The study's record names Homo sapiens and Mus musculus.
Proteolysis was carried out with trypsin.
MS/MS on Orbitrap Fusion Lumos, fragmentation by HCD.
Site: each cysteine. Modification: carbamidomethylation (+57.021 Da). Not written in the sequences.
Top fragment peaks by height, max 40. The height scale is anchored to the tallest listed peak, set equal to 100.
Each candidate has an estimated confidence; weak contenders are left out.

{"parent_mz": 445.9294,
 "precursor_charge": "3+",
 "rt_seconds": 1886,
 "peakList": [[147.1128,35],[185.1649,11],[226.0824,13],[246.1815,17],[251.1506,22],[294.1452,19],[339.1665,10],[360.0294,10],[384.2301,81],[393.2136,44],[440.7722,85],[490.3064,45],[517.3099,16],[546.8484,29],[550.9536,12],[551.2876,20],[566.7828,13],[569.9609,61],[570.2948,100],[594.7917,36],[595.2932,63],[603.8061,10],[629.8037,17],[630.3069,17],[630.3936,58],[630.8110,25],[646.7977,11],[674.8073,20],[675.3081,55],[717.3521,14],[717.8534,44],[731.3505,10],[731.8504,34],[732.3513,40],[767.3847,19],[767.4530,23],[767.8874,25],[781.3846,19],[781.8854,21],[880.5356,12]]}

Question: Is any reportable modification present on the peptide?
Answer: No modification to report.

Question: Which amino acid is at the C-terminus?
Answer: Lysine, written K.

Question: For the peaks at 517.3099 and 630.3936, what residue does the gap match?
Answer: Delta = 113.0837; match: leucine or isoleucine (L/I) (residue mass 113.0841).

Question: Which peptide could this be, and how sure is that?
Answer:
1) ENLVLHLDRVK	0.99

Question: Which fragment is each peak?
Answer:
147.1128 y(1)
246.1815 y(2)
517.3099 y(4)
630.3936 y(5)
767.4530 y(6)
384.2301 y(6)++
880.5356 y(7)
440.7722 y(7)++
490.3064 y(8)++
546.8484 y(9)++
226.0824 b(2)-H2O
339.1665 b(3)-H2O

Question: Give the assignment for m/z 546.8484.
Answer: m/z 546.8484 corresponds to y(9)++, i.e. the last 9 residues (LVLHLDRVK), charge 2+.

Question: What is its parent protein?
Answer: Signal-induced proliferation-associated 1-like protein 1 (SIPA1L1, O43166, Homo sapiens), residues 468 to 478.